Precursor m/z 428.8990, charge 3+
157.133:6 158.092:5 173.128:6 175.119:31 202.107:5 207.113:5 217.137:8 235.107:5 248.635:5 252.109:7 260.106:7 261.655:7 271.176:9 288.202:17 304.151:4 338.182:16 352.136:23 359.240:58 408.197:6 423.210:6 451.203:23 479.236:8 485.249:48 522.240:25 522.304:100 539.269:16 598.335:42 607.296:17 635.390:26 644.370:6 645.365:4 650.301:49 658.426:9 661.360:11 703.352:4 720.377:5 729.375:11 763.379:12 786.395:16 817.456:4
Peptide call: (carb)-GGGHVAQIYAIR, confident
Formula: C56H89N19O16; Calculated mass: 1283.6735 Da; Error: +1.3 ppm; Intensity explained: 61%; Bond coverage: 8 of 11; Source protein: Small ribosomal subunit protein uS9 (RPS16, P62249); Neutral mass: 1283.675 Da; Residues the ladder does not order: G1-H4
Assignments:
522.30,y4
359.24,y3
650.30,b7
175.12,y1
635.39,y5
522.24,b6
352.14,b4
451.20,b5
288.20,y2
763.38,b8
271.18,y2-NH3
252.11,internal GGH
261.66,y4^2
423.21,a5
158.09,y1-NH3
235.11,internal YA
207.11,internal YA-CO
817.46,y7-NH3

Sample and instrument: Organism of origin: Homo sapiens. Digestion was done with trypsin. Fragmentation used: HCD.